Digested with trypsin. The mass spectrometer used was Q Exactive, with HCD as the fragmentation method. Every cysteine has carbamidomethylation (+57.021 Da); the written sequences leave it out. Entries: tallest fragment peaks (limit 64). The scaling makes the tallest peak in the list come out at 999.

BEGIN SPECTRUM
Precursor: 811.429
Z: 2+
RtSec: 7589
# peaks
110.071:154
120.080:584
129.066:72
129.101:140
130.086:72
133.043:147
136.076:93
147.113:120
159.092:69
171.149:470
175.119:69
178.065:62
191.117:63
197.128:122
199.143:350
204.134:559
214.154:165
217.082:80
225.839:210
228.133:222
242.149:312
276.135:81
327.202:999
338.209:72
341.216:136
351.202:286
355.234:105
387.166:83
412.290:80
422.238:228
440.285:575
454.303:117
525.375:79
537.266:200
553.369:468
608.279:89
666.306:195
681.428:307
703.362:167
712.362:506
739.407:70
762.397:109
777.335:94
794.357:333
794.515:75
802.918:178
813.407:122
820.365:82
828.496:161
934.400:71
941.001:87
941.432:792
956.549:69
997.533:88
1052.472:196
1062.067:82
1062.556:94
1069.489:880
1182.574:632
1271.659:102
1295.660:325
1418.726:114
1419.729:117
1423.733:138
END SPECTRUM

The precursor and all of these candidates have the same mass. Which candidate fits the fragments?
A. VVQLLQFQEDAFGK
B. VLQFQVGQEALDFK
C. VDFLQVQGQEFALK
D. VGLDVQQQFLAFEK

A = VVQLLQFQEDAFGK.

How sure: firm
Matched peaks:
147.113,y1+
204.134,y2+
351.202,y3+
422.238,y4+
537.266,y5+
666.306,y6+
941.432,y8+
1069.489,y9+
1182.574,y10+
1295.660,y11+
712.362,y12++
199.143,b2+
327.202,b3+
440.285,b4+
553.369,b5+
681.428,b6+
828.496,b7+
956.549,b8+
1271.659,b11+
1418.726,b12+
129.101,y1-H2O+
130.086,y1-NH3+
777.335,y7-NH3+
1052.472,y9-NH3+
703.362,y12-H2O++
171.149,a2+
412.290,a4+
525.375,a5+
802.918,prec-NH3++
214.154,int. QL-CO
228.133,int. VQ
242.149,int. QL
276.135,int. QF
341.216,int. VQL
355.234,int. QLL
454.303,int. VQLL
120.080,F immonium
1419.729,b12+ iso1